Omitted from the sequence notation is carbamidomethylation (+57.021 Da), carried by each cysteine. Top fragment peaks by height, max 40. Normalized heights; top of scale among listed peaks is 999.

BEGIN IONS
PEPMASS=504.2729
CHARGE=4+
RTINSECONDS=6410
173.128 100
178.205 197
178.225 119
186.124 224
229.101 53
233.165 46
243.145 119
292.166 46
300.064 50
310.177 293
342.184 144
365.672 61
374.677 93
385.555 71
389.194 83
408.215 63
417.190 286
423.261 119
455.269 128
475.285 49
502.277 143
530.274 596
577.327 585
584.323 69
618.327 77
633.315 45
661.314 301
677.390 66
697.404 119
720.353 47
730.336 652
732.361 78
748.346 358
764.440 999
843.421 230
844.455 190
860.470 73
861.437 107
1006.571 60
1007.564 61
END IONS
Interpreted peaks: 310.18: y2 +YK, 423.26: y3 +I, 764.44: y6 +PMI, 475.29: y8^2 +GK, 1006.57: y9 +G, 577.33: y10^2 +F, 677.39: y12^2 +SL, 417.19: b4, 530.27: b5 +L, 661.31: b6 +M, 748.35: b7 +S, 374.68: b7^2, 861.44: b8 +L, 292.17: y2-H2O, 730.34: b7-H2O, 365.67: b7-H2O^2, 843.42: b8-H2O, 389.19: a4, 502.28: a5, 633.32: a6, 720.35: a7, 186.12: int(GK), 229.10: int(PM), 243.15: int(GGK), 342.18: int(PMI), 455.27: int(PMII)
Plausible peptides: {"(-18.01)-EPAHLMSLFGGKPMIIYK": "medium"}
Neutral mass: 2013.062 Da

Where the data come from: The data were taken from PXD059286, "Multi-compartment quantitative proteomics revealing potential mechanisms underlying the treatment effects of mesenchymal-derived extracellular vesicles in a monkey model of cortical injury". The origin of the sample is Macaca mulatta. Sample conditions: material: depleted plasma; health: cortical injury of primary motor cortex; time: 14 days after injury (before second infusion). Digest: trypsin. Instrument: Orbitrap Fusion Lumos, HCD.